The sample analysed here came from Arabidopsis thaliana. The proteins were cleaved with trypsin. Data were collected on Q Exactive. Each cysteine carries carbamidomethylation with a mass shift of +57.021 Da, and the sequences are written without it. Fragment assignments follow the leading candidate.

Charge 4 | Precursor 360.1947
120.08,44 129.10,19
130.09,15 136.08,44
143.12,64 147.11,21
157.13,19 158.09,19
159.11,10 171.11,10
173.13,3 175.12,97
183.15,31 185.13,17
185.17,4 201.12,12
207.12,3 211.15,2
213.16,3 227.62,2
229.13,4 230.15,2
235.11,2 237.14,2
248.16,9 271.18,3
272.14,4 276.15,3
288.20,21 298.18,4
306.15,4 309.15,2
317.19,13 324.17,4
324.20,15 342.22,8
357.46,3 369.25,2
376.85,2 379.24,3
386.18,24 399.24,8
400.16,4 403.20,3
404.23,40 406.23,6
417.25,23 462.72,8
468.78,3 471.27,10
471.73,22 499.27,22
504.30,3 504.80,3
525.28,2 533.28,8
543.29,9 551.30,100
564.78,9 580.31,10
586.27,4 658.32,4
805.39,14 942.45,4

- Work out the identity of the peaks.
  120.08 (Imm-F), 471.73 (y8++), 147.11 (y1), 129.10 (y1-H2O), 130.09 (y1-NH3), 805.39 (y7), 317.19 (b6++), 564.78 (y10++), 543.29 (y5), 248.16 (y2), 462.72 (y8-H2O++), 406.23 (y4), 658.32 (y6), 298.18 (internal PIS), 942.45 (y8), 324.17 (internal SVH), 400.16 (internal HFD), 379.24 (b4-H2O), 403.20 (y7++), 525.28 (y5-H2O), 230.15 (y2-H2O), 376.85 (y10+++)

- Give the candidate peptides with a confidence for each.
  VPISVHFDHGTTK
ID confidence: 99%

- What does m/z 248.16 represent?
  Assignment for m/z 248.16: y2, i.e. the last 2 residues (TK), charge 1+.

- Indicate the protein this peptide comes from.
  T10O22.24 (Q9LM23), residues 1279 to 1291; the same sequence is also encoded elsewhere (other genes: 5).

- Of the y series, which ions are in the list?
  y1, y2, y4, y5, y6, y7, y8 and y10.

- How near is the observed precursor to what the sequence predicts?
  Error +5.9 ppm vs. calculated m/z 360.1926.